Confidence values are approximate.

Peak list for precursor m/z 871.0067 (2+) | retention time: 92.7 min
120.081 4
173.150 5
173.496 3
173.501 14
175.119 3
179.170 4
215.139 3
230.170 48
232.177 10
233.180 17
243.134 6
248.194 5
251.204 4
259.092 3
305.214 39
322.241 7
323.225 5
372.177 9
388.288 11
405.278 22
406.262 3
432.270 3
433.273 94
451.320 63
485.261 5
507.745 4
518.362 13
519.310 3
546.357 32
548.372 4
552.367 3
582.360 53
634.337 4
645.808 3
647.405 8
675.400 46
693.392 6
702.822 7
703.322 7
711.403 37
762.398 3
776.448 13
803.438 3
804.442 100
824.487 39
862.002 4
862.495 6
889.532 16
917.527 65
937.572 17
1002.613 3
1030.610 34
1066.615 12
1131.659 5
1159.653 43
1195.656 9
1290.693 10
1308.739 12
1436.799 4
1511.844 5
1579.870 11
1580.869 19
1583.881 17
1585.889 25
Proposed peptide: [+304.2071]-QLEEILEMK[+304.2071]
Certainty: 99%
Precursor error: -0.0 ppm
Bonds covered: 8 of 8
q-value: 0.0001
Protein match: ERC protein 2 (Erc2, Q8K3M6)
Protein positions: 847-855
Neutral mass: 1739.999 Da
Order not shown by the fragments: none
Assigned peaks:
internal-LE-CO	215.139
internal-LE	243.134
internal-EE	259.092
intact tag	305.214
internal-LEE	372.177
a1	405.278
b1	433.273
y1	451.320
internal-LEEI	485.261
a2	518.362
b2	546.357
y2	582.360
a3	647.405
b3	675.400
y3-H2O	693.392
y3	711.403
a4	776.448
b4	804.442
y4	824.487
parent-H2O(2+)	862.002
parent-NH3(2+)	862.495
a5	889.532
b5	917.527
y5	937.572
a6	1002.613
b6	1030.610
y6	1066.615
a7	1131.659
b7	1159.653
y7	1195.656
b8	1290.693
y8	1308.739

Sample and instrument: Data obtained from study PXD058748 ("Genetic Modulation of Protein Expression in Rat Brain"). Derived from Rattus norvegicus. Recorded for this sample: material: whole brain. The peptides result from digestion with trypsin. Peptides were fragmented with HCD and the spectra were recorded on Orbitrap Fusion.